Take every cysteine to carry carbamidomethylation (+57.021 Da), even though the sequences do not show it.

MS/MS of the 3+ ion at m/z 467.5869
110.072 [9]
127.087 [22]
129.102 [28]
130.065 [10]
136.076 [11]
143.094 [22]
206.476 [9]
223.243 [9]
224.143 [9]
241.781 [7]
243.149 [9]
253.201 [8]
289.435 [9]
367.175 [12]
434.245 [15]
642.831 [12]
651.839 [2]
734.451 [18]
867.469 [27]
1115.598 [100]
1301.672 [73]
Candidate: VWTFHLRENAK
Confidence: 90%
PTMs: none
Chemical formula: C65H97N19O16
Monoisotopic mass: 1399.7361 Da
Backbone bonds with an ion: 3 of 10
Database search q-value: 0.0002
Residues the ladder does not order: T3-F4, H5-K11
Identified fragments:
867.469	y7
434.245	y7^2
1115.598	y9
1301.672	y10
129.102	y1-18
642.831	y10-17^2
110.072	immonium H

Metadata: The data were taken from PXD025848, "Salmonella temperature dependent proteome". The sample was prepared from Salmonella enterica subsp. enterica serovar Typhimurium str. 14028S. Conditions of this sample: strain: 14028s (NCTC 12023); genotype: wild type; material: whole cell lysate; treatment: growth temperature 20 °C; medium: LB medium. The protease here was trypsin. Instrument of acquisition: Q Exactive.